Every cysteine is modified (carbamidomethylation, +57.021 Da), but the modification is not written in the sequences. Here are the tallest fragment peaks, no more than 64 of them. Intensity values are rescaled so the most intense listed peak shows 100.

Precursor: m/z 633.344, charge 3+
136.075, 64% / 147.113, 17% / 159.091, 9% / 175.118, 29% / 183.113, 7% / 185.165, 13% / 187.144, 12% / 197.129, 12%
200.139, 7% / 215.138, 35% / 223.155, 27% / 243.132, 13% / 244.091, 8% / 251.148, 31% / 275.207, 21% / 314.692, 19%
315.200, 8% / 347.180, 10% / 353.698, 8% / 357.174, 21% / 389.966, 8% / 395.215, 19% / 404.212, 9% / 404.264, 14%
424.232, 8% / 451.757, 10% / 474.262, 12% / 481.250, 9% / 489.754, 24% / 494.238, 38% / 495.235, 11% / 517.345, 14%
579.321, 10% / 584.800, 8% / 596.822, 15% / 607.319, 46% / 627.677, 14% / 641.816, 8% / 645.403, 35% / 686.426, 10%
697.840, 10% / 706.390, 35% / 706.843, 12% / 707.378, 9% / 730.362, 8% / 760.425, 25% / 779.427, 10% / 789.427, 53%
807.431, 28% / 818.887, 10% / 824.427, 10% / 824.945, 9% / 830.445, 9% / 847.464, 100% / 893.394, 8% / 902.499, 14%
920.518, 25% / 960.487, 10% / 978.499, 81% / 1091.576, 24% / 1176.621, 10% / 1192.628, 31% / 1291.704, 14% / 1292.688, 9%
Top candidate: HLNEIVTLMSDQLTKR (prob. 0.99)
Theoretical neutral mass: 1897.0091 Da
Matched intensity: 75%
Protein match: ClpC (BATR1942_19040, A0ABN3ZFB9)
Position in protein: 718-733
Protein's organism: Bacillus atrophaeus
Neutral mass: 1897.010 Da
Peak assignments: y1 (175.118) | y3 (404.264) | y4 (517.345) | y5 (645.403) | y6 (760.425) | y7 (847.464) | y7 2+ (424.232) | y8 (978.499) | y8 2+ (489.754) | y9 (1091.576) | y10 (1192.628) | y10 2+ (596.822) | y11 (1291.704) | y14 2+ (824.427) | b2 (251.148) | b4 (494.238) | b5 (607.319) | b6 (706.390) | b6 2+ (353.698) | b7 (807.431) | b8 (920.518) | y5-NH3 2+ (314.692) | y7-NH3 (830.445) | y8-H2O (960.487) | y8-NH3 2+ (481.250) | b3-H2O (347.180) | b7-H2O (789.427) | b7-H2O 2+ (395.215) | b8-H2O (902.499) | b8-H2O 2+ (451.757) | a2 (223.155) | a5 (579.321) | precursor-NH3 3+ (627.677) | int TL-CO (187.144) | int TL-H2O (197.129) | int TL (215.138) | int EI (243.132) | int NE (244.091) | int LNE (357.174)

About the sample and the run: Sample species: Bacillus atrophaeus ATCC 9372. Proteins were digested with trypsin. Source instrument: Q Exactive HF.